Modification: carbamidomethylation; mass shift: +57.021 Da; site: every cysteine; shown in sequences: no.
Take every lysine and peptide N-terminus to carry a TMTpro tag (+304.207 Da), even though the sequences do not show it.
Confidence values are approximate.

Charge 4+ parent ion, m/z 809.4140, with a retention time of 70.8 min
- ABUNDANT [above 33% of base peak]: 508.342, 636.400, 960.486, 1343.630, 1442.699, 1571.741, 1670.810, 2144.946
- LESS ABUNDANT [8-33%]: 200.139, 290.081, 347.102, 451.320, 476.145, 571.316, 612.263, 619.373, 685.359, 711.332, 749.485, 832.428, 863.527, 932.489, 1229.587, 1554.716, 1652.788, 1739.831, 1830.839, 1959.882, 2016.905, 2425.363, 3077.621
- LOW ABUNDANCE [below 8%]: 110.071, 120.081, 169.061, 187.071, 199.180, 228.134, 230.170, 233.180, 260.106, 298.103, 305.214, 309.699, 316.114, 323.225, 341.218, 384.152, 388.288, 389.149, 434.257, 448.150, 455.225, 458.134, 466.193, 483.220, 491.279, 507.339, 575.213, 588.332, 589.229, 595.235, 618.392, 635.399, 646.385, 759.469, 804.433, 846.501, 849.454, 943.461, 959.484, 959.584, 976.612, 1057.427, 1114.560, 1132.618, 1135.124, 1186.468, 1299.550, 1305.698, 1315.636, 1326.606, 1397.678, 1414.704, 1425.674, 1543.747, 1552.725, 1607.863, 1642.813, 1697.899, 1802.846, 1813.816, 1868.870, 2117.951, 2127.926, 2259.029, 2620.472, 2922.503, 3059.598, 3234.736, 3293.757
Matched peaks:
y1	451.320
y2	508.342
y3	636.400
y4	749.485
y5	863.527
y6	976.612
b1	434.257
b2	571.316
b3	685.359
b4	832.428
b5	960.486
b7	1114.560
b8	1229.587
b9	1343.630
b10	1442.699
b11	1571.741
b12	1670.810
b13	1830.839
b14	1959.882
b15	2016.905
b17	2259.029
y3-H2O	618.392
y3-NH3	619.373
y5-NH3	846.501
y6-NH3	959.584
b5-NH3	943.461
b9-NH3	1326.606
b10-NH3	1425.674
b11-NH3	1554.716
b12-H2O	1652.788
b13-NH3	1813.816
b16-H2O	2127.926
a4	804.433
a5	932.489
a9	1315.636
a10	1414.704
a11	1543.747
a12	1642.813
a13	1802.846
int(EG-H2O)	169.061
int(EG)	187.071
int(IN-CO)	200.139
int(IN)	228.134
int(VC)	260.106
int(CE)	290.081
int(EGE-H2O)	298.103
int(EGE)	316.114
int(LIN)	341.218
int(CEG)	347.102
int(PGDN)	384.152
int(EVC)	389.149
int(CEGE)	476.145
int(PGDNV)	483.220
int(PGDNVE)	612.263
immonium H	110.071
immonium F	120.081
intact tag	305.214
Likeliest peptide: EHNFQPGDNVEVCEGELINLQGK
Confidence in the match: 99%
Calculated monoisotopic mass: 3233.6272 Da
Precursor error: -0.1 ppm
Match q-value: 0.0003
Order not shown by the fragments: P6-G7, E16-L17

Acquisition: Sample from Rattus norvegicus. Experimental condition: material: hippocampus; time: young adult (8 weeks old at start); tmt mix: ethanol gavage and water gavage rats; fraction: 15. The proteins had been digested by trypsin. The peptides were measured on Q Exactive HF.